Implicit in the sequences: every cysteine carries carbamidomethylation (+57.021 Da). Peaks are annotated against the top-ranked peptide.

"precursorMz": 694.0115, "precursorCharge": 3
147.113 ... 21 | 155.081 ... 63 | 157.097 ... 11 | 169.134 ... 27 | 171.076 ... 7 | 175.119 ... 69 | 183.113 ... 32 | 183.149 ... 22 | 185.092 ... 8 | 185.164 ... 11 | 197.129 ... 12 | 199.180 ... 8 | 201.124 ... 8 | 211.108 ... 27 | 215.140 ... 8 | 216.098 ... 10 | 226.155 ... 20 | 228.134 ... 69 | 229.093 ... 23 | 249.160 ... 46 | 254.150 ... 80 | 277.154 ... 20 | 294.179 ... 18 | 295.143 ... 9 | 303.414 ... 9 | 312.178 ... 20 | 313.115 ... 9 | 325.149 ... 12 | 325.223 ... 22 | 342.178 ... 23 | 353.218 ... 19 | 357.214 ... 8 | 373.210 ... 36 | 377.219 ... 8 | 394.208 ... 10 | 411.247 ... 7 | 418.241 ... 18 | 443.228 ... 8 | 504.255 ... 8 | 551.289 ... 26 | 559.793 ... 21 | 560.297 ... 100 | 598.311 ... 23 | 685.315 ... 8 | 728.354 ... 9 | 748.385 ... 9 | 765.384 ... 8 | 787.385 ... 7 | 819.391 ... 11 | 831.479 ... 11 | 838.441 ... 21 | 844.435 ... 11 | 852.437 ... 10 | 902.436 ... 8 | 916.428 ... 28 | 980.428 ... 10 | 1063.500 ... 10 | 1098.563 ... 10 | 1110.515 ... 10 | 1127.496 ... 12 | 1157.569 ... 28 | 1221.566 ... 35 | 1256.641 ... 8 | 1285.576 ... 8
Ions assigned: 175.119 is y1 +R, 312.178 is y2 +H, 411.247 is y3 +V, 980.428 is y8, 1127.496 is y9 +F, 1285.576 is y11 +SA, 819.391 is y15^2+, 228.134 is b2 +LN, 342.178 is b3 +N, 443.228 is b4 +T, 728.354 is y6-64, 916.428 is y8-64, 1063.500 is y9-64, 1221.566 is y11-64, 211.108 is b2-17, 325.149 is b3-17, 254.150 is int PGV, 353.218 is int PGVV, 357.214 is int VVSA
ID: LNNTPGVVSAFSTM(ox)M(ox)SVHR (0.99)
Molecular formula: C87H142N26O29S2 | Mass error: +12.0 ppm | Bond coverage: 9 of 18 | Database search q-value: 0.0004 | Neutral mass: 2079.013 Da | Order not fixed by the main ion series: L1-N2, P5-V8, S9-A10, S12-S16

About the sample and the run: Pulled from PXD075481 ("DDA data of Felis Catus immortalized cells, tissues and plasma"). The specimen is from Felis catus. Recorded for this sample: material: brain tissue; health: healthy. Proteins were subjected to digestion with trypsin. MS instrument: Q Exactive HF | fragmentation: HCD.